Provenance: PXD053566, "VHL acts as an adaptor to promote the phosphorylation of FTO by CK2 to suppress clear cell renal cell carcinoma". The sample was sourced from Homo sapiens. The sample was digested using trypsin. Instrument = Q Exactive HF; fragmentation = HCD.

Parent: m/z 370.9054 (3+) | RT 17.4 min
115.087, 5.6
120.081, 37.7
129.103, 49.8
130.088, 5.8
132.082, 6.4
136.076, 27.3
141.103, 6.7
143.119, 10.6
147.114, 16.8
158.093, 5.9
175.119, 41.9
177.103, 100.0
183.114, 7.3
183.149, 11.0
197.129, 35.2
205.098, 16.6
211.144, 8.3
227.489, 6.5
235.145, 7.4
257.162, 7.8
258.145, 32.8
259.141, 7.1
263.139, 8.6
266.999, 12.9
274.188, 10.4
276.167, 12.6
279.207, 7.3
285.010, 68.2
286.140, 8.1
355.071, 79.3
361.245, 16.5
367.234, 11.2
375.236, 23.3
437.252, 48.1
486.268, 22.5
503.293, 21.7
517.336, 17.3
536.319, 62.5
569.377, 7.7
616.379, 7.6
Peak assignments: 129.103: a1; 158.093: y1-NH3; 175.119: y1; 183.114: b3-NH3++; 259.141: y2-NH3; 276.167: y2; 375.236: y3; 486.268: y4-NH3; 503.293: y4; 616.379: y5
Best hit: [+57.0215]-VKPLLQVTR (50%); alternatively VK[+57.0215]PLLQVTR (5%); alternatively another sequence or form (45%)
Observed mass: 1109.694 Da